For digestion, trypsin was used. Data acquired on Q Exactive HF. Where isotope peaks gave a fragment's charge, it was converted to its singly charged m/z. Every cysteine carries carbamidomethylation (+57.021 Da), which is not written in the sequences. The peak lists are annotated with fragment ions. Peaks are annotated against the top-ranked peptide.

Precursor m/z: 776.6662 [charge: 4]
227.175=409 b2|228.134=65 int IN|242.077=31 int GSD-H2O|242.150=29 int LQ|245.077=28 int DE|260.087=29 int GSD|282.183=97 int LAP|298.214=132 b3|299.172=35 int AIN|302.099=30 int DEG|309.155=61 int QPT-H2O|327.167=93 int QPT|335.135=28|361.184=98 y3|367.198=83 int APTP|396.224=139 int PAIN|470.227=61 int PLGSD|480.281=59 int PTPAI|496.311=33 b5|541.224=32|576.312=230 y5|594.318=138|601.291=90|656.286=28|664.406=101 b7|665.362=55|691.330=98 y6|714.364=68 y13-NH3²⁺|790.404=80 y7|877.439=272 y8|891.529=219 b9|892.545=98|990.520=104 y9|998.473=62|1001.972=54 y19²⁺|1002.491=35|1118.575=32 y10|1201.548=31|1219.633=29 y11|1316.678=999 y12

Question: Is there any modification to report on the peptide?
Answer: No, none.

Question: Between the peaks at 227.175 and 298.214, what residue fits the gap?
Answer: Gap 71.039: alanine (A), residue mass 71.037.

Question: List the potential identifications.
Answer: ILAPTPAINPLGSDEGLQPTQLSVDSKGER
Confidence: fairly high

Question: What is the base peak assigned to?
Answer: The ion observed at m/z 1316.678 is y12. It represents the last 12 residues (PTQLSVDSKGER), charge 1+.

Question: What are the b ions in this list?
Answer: b2, b3, b5, b7 and b9.